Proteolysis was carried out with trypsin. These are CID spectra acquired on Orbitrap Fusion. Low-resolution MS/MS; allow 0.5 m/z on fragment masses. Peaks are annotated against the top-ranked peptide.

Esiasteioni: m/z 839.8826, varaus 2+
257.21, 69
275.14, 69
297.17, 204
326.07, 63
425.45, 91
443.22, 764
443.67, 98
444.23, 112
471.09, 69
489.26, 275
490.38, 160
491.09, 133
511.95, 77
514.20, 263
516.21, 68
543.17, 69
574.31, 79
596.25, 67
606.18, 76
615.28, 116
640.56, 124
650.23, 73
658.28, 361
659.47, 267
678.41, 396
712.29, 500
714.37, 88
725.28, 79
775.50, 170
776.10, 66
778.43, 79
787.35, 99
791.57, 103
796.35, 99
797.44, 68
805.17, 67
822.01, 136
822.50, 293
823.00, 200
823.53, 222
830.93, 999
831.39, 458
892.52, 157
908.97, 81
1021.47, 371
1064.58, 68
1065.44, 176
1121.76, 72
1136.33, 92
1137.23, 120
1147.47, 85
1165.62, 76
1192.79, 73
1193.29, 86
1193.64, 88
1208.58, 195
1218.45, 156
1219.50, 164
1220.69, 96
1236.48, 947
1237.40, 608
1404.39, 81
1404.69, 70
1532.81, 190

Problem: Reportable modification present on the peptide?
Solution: Modifications to report: none.

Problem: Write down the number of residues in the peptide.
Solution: 14 residues.

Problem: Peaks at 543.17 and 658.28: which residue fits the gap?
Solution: With a residue mass of 115.03, aspartate (D) matches the gap of 115.11.

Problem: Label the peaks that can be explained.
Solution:
830.93 precursor-H2O++
1236.48 b10
443.22 y4
1237.40 b10 13C
1021.47 y9
658.28 b5
514.20 y5
775.50 y13++
1219.50 b10-NH3
892.52 y8
1218.45 b10-H2O
615.28 y6
787.35 b6
1220.69 b10-NH3 13C
1147.47 b9-H2O
778.43 y7
1165.62 b9
1404.69 b12
257.21 y2-H2O
543.17 b4
275.14 y2
1064.58 b8

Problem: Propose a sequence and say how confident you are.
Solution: ERQEDENYTAPAQK
Chance of being right: 99%

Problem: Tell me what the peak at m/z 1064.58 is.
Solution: m/z 1064.58 is identified as b8, representing the first 8 residues (ERQEDENY), charge 1+.

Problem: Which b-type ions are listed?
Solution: b4, b5, b6, b8, b9, b10 and b12.